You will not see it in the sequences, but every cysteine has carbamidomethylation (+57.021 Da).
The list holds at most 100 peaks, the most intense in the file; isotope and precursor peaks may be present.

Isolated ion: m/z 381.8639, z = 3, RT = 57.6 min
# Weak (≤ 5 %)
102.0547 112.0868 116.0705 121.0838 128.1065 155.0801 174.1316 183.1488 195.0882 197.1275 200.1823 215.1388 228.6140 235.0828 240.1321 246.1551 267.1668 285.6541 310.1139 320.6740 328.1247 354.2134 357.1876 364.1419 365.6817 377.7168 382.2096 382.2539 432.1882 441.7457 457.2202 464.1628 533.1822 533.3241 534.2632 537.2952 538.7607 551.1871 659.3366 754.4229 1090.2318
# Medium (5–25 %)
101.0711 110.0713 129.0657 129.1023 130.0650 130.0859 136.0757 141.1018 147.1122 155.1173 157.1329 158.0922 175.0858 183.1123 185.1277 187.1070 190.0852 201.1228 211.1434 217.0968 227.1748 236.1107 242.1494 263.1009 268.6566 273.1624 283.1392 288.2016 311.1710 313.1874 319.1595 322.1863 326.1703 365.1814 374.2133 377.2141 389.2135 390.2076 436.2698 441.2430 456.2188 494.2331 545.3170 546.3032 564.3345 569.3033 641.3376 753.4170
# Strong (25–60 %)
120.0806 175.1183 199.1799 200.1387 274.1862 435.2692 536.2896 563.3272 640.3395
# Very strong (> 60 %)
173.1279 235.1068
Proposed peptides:
1. DFGALALHGDK - very strong
Mods: none; Chemical formula: C51H78N14O16; Calculated monoisotopic mass: 1142.5720 Da; Mass error: -1.9 ppm; Intensity explained: 40%; Bond coverage: 7 of 10; Source protein: RNA helicase (AXG93_1200s1790, A0A176WJI7); Location: 498-508; Taxon: Marchantia polymorpha; Precursor neutral mass: 1142.570 Da; Order taken from the database: D1-F2, G3-A4, G9-D10
Peak assignments: {"110.0713": "imm. H", "120.0806": "imm. F", "121.0838": "imm. F+i", "129.1023": "y(1)-H2O", "130.0859": "y(1)-NH3", "147.1122": "y(1)", "228.6140": "y(4)^2", "235.1068": "a(2)", "236.1107": "a(2)+i", "242.1494": "internal GAL", "263.1009": "b(2)", "310.1139": "internal HGD", "313.1874": "internal GALA", "319.1595": "y(3)", "320.6740": "y(6)^2", "322.1863": "internal ALH", "377.2141": "y(7)^2", "377.7168": "y(7)^2+i", "389.2135": "internal FGAL", "435.2692": "internal LALH", "436.2698": "internal LALH+i", "441.2430": "y(9)^2", "441.7457": "y(9)^2+i", "456.2188": "y(4)", "457.2202": "y(4)+i", "569.3033": "y(5)", "640.3395": "y(6)", "641.3376": "y(6)+i", "753.4170": "y(7)", "754.4229": "y(7)+i"}

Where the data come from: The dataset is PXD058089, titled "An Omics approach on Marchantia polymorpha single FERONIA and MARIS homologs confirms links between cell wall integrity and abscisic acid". The sample comes from Marchantia polymorpha. The study compares Marchantia polymorpha knock-down mutants of the FERONIA homolog (Mpfer-1) and the MARIS homolog (Mpmri-1) with wild-type Tak-1 and Tak-2 by transcriptomics and proteomics. It asks how these cell wall integrity components regulate defense and abscisic acid responses. The enzyme used for digestion was trypsin. MS instrument: Q Exactive Plus | fragmentation: HCD.